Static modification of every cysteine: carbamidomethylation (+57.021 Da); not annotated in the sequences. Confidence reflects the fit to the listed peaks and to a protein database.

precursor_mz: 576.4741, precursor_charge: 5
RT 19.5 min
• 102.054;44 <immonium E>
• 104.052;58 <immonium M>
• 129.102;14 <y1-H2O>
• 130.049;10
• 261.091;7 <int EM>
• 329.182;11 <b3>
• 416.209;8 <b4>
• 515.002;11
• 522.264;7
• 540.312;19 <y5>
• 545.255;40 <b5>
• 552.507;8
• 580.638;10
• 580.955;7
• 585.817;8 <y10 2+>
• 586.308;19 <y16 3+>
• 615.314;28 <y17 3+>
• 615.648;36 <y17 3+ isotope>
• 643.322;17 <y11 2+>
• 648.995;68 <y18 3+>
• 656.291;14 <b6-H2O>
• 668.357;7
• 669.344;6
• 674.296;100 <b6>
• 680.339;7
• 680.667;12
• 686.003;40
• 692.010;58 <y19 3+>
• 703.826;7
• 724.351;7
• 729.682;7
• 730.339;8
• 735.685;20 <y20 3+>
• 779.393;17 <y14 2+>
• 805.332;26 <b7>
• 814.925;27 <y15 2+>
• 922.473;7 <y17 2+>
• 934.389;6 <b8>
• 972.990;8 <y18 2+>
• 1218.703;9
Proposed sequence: KAESEEMETSQAGSKDKKMDQPPQAK (99%)
PTMs: none; Calculated monoisotopic mass: 2877.3484 Da; Precursor mass error: -5.0 ppm; Explained intensity: 80%; Bonds covered: 13 of 25; Protein: Heat shock 70 kDa protein 4 (HSPA4, P34932); Position in protein: 543-568; Species: Homo sapiens; Stretches of unproven order: K1-E3, G13-K15, K17-Q21, P22-K26

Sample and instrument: The biological material was derived from Homo sapiens. MS2 fragmentation method: HCD.